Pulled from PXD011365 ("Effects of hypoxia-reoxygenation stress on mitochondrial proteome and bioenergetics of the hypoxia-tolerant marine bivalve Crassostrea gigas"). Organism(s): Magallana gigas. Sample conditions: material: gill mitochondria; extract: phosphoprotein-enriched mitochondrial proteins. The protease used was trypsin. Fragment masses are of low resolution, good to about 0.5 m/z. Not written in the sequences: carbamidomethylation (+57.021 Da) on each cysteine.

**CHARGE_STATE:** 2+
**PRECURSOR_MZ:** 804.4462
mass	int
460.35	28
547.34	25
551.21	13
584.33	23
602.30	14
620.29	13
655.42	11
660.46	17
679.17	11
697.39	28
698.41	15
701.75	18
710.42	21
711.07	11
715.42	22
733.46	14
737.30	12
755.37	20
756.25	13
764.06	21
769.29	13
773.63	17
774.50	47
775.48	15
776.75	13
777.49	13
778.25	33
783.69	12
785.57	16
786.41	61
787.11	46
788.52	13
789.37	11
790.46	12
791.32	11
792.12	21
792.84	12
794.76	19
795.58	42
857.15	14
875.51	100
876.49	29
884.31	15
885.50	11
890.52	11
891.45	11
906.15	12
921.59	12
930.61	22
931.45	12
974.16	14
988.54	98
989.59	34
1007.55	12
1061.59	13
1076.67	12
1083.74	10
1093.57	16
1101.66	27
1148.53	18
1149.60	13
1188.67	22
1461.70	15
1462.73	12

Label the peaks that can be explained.
y4 at 460.35; y5 +S at 547.34; y6 +L at 660.46; y7 +N at 774.50; y8 +T at 875.51; y9 +L at 988.54; y10 +L at 1101.66; y11 +S at 1188.67; y14(2+) +SGS at 710.42; b7 at 620.29; b8 +L at 733.46; b11 +TNL at 1061.59; b12 +S at 1148.53; b15 +SLL at 1461.70; b7-18 at 602.30; b8-18 at 715.42; p-18(2+) at 795.58; y7+i at 775.48; y8+i at 876.49; y9+i at 989.59; b12+i at 1149.60; b15+i at 1462.73

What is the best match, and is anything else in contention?
STSGSSLLTNLSSLLK
Match confidence: 99%